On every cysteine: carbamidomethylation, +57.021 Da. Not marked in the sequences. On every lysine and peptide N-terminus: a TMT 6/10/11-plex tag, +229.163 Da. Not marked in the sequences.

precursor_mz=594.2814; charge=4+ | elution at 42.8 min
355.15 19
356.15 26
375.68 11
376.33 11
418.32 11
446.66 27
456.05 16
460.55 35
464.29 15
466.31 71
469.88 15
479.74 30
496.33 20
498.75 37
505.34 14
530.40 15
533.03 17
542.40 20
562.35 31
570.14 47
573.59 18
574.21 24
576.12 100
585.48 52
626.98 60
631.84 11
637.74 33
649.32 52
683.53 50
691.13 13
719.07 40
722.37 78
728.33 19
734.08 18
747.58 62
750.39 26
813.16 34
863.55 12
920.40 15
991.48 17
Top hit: GVM[Oxidation]MHHSNLIAGMTGQCER (0.55) / GVMM[Oxidation]HHSNLIAGMTGQCER (0.45)
Species: Homo sapiens
Neutral mass: 2373.096 Da
Fragment annotation (best match):
355.15 19 none
356.15 26 none
375.68 11 y_6²⁺
376.33 11 none
418.32 11 b_9³⁺
446.66 27 none
456.05 16 b_10³⁺
460.55 35 none
464.29 15 y_3
466.31 71 none
469.88 15 b_6²⁺ or y_8²⁺
479.74 30 b_11³⁺
496.33 20 y_9-H2O²⁺
498.75 37 b_12³⁺
505.34 14 y_9²⁺ or a_3
530.40 15 none
533.03 17 none
542.40 20 b_13³⁺
562.35 31 none
570.14 47 none
573.59 18 none
574.21 24 y_4-H2O
576.12 100 b_14³⁺
585.48 52 none
626.98 60 b_9²⁺
631.84 11 none
637.74 33 b_16³⁺
649.32 52 y_5
683.53 50 b_10²⁺
691.13 13 none
719.07 40 y_13²⁺ or b_11²⁺
722.37 78 none
728.33 19 none
734.08 18 none
747.58 62 b_12²⁺
750.39 26 y_6
813.16 34 b_13²⁺
863.55 12 b_14²⁺
920.40 15 b_6-H2O or y_8-H2O
991.48 17 none

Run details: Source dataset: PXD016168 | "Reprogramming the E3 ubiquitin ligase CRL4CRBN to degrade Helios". Sample from Homo sapiens. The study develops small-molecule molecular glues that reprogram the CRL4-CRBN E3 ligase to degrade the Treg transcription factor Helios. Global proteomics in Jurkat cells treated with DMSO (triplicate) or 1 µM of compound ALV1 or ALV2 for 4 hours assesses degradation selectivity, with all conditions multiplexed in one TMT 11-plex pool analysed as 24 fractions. Sample conditions: run type: fraction series; strain: Jurkat; material: cells; health: T-cell acute lymphoblastic leukemia cell line; time: 4 hours; tmt channels: vehicle (DMSO) x3, ALV1 1 µM, ALV2 1 µM; fraction: 10. Peptides were produced with trypsin as the protease. MS instrument: Orbitrap Fusion Lumos | fragmentation: CID. The fragment scans are low resolution (about ±0.5 m/z).